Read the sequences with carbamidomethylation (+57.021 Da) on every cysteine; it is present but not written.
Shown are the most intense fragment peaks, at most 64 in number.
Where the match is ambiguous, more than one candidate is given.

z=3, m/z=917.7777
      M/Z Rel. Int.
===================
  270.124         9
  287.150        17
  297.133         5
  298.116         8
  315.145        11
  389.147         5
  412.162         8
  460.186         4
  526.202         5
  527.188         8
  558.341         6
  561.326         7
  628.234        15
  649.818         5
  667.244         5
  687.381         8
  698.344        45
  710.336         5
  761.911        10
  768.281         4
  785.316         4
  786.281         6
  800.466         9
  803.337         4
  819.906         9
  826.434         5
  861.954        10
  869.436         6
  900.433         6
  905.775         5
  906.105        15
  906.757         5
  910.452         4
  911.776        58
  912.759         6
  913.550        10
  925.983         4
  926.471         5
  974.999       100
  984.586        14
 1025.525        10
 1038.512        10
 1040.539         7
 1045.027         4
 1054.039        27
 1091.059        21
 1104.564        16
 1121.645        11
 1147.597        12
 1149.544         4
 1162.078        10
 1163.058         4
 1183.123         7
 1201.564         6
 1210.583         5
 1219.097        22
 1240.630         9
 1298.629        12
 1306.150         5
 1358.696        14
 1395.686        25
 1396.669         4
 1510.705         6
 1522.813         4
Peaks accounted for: y5 at 558.341, y6 at 687.381, y7 at 800.466, y8 at 913.550, y9 at 984.586, y10 at 1121.645, y10²⁺ at 561.326, y14 at 1522.813, y14²⁺ at 761.911, y15²⁺ at 826.434, y16²⁺ at 861.954, y17²⁺ at 926.471, y18²⁺ at 974.999, y19²⁺ at 1025.525, y20²⁺ at 1054.039, y21²⁺ at 1104.564, y22²⁺ at 1162.078, y23²⁺ at 1219.097, b2 at 315.145, b7 at 803.337, y20-H2O²⁺ at 1045.027, y23-NH3²⁺ at 1210.583, b2-H2O at 297.133, b2-NH3 at 298.116, b3-NH3 at 412.162, b4-H2O at 526.202, b4-NH3 at 527.188, b5-NH3 at 628.234, b7-H2O at 785.316, a2 at 287.150, precursor-H2O³⁺ at 911.776
Sequences that fit: {"QWNDTGTPEAEGACLHALIEAQALR": "99%"}
PTMs: only the fixed ones; Matched intensity: 60%; Bond coverage: 16 of 24; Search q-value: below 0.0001; Protein match: Non-ribosomal peptide synthetase (MXAN_4296, Q1D4F2); Residues: 518-542
Looks chimeric with: AAMDALTQTLVKDPPYGATVTFEGEK, 3+, precursor 918.46. Ions: b4 at 389.147, b5 at 460.186, y6 at 710.336, y8 at 910.452, y10 at 1038.512, y12 at 1298.629, b13 at 1358.696, y13 at 1395.686, y14 at 1510.705

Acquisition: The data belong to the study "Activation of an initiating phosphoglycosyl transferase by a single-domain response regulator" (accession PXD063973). Species: Myxococcus xanthus DK 1622. Experimental condition: strain: DK1622 background; material: cells. Protease used: trypsin. Precursors were fragmented using HCD; instrument: Orbitrap Exploris 480.